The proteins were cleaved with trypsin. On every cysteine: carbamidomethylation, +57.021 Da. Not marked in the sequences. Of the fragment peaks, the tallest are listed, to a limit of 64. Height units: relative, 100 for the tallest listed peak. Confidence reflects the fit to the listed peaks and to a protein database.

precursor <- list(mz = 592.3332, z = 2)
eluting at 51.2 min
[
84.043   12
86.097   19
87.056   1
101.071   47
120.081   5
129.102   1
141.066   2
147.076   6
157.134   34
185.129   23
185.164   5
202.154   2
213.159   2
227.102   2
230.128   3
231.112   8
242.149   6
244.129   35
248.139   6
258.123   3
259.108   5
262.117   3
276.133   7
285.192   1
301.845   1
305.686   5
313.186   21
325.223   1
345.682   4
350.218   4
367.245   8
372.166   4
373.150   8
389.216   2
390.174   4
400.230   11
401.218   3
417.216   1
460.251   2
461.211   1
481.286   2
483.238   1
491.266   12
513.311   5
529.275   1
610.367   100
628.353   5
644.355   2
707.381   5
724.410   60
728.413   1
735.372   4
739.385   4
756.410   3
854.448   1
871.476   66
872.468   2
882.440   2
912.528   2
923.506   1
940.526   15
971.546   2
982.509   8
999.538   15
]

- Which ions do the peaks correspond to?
  84.04 [Imm-Q-NH3]; 86.10 [Imm-L/I]; 87.06 [Imm-N]; 101.07 [Imm-Q]; 120.08 [Imm-F]; 147.08 [y1]; 157.13 [a2]; 185.13 [b2]; 227.10 [y2-NH3]; 242.15 [LQ internal]; 244.13 [y2]; 248.14 [QF-CO internal]; 262.12 [FN internal]; 276.13 [QF internal]; 285.19 [a3]; 305.69 [y5²⁺]; 313.19 [b3]; 367.25 [PLR internal]; 389.22 [LQF internal]; 390.17 [QFN internal]; 400.23 [y3]; 460.25 [b4]; 481.29 [NPLR internal]; 513.31 [y4]; 610.37 [y5]; 707.38 [y6-NH3]; 724.41 [y6]; 854.45 [y7-NH3]; 871.48 [y7]; 923.51 [b8-NH3]; 940.53 [b8]; 982.51 [y8-NH3]; 999.54 [y8]

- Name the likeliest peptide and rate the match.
  ALQFNPLRPQ
Posterior probability: 99%
Close rivals: none